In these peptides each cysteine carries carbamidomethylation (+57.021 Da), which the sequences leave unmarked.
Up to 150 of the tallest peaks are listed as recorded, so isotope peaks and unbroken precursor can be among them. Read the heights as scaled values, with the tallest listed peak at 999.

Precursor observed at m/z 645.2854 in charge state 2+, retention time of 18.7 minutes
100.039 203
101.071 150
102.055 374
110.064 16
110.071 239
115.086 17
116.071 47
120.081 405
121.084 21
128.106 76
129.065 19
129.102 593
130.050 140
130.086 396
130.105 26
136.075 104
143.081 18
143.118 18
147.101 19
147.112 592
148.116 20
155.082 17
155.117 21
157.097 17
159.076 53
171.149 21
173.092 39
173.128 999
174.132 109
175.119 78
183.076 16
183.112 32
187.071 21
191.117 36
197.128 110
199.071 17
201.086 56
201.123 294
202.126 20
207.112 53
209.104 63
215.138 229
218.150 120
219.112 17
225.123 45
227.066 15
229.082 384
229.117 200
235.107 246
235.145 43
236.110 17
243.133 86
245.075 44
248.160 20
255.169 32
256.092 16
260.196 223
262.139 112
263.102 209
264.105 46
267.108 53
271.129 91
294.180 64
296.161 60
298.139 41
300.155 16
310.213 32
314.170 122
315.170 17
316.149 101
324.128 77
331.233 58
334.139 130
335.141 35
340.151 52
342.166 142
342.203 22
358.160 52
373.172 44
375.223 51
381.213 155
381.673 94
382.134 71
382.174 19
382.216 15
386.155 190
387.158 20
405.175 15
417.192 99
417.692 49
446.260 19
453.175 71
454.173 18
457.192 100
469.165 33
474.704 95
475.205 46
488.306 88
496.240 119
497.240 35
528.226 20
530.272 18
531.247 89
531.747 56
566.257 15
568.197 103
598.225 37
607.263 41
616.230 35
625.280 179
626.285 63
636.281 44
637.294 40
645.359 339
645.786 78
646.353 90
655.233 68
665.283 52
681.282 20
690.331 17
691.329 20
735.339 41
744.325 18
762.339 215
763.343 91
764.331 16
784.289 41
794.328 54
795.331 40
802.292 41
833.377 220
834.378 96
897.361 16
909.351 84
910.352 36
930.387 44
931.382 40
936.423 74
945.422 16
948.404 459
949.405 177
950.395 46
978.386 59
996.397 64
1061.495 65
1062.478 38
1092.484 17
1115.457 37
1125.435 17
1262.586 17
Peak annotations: [(147.112, "y1"), (294.180, "y2"), (381.213, "y3"), (496.240, "y4"), (625.280, "y5"), (762.339, "y6"), (381.673, "y6²⁺"), (833.377, "y7"), (417.192, "y7²⁺"), (948.404, "y8"), (474.704, "y8²⁺"), (1061.495, "y9"), (531.247, "y9²⁺"), (100.039, "b1"), (229.082, "b2"), (342.166, "b3"), (457.192, "b4"), (528.226, "b5"), (665.283, "b6"), (794.328, "b7"), (909.351, "b8"), (996.397, "b9"), (129.102, "y1-H2O"), (130.086, "y1-NH3"), (744.325, "y6-H2O"), (930.387, "y8-H2O"), (978.386, "b9-H2O"), (1125.435, "b10-H2O"), (201.086, "a2"), (314.170, "a3"), (637.294, "a6"), (636.281, "precursor-H2O²⁺"), (159.076, "int DA-CO"), (187.071, "int DA"), (201.123, "int ID-CO"), (207.112, "int SF-CO"), (209.104, "int AH"), (215.138, "int EI-CO"), (225.123, "int EI-H2O"), (227.066, "int ED-H2O"), (229.117, "int ID"), (235.107, "int SF"), (243.133, "int EI"), (245.075, "int ED"), (267.108, "int HE"), (300.155, "int IDA"), (324.128, "int DAH"), (340.151, "int EID-H2O"), (358.160, "int EID"), (382.134, "int HED"), (453.175, "int DAHE"), (469.165, "int HEDS"), (102.055, "imm E"), (110.071, "imm H"), (120.081, "imm F"), (121.084, "imm F M+1"), (130.105, "y1-H2O M+1"), (148.116, "y1 M+1"), (202.126, "int ID-CO M+1"), (236.110, "int SF M+1"), (382.174, "y6²⁺ M+1"), (417.692, "y7²⁺ M+1"), (454.173, "int DAHE M+1"), (475.205, "y8²⁺ M+1"), (497.240, "y4 M+1"), (531.747, "y9²⁺ M+1"), (626.285, "y5 M+1"), (763.343, "y6 M+1"), (795.331, "b7 M+1"), (834.378, "y7 M+1"), (910.352, "b8 M+1"), (931.382, "y8-H2O M+1"), (949.405, "y8 M+1")]
ID: [+42.0106]-GEIDAHEDSFK
Confidence in the match: secure, 99%
PTMs: acetylation on the N-terminus
Molecular formula: C55H80N14O22
Protein: Spectrin alpha chain, non-erythrocytic 1 (SPTAN1, Q13813)

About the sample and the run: Source organism: Homo sapiens. Conditions of this sample: run type: fraction series; material: post-mortem brain tissue; clinical group: dementia; fraction: ERLIC fraction 13. Digested with trypsin. Fragmentation | HCD.